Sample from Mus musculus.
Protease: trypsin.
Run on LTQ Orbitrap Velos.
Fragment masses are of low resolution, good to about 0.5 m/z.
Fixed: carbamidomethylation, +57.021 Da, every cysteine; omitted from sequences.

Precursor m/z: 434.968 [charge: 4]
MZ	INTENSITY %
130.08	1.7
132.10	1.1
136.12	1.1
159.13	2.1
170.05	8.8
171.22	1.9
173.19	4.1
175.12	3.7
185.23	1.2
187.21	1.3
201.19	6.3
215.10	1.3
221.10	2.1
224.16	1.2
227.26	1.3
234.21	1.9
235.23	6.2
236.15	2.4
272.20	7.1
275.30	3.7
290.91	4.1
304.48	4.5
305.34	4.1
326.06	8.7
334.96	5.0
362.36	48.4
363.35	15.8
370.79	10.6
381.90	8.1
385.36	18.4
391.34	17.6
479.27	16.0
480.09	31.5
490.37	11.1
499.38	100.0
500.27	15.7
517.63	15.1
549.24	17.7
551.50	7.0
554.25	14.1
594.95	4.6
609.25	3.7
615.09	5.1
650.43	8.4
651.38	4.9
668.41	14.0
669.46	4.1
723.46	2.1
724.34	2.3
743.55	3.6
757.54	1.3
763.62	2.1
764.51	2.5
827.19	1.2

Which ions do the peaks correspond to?
175.12 (y1); 549.24 (y4); 275.30 (y4++); 650.43 (y5); 763.62 (y6); 499.38 (y8++); 480.09 (y12+++); 517.63 (y13+++); 370.79 (b6++); 594.95 (b10++); 490.37 (y8-H2O++); 272.20 (a2)

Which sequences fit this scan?
  WLSTHDPHITWSTR [0.99]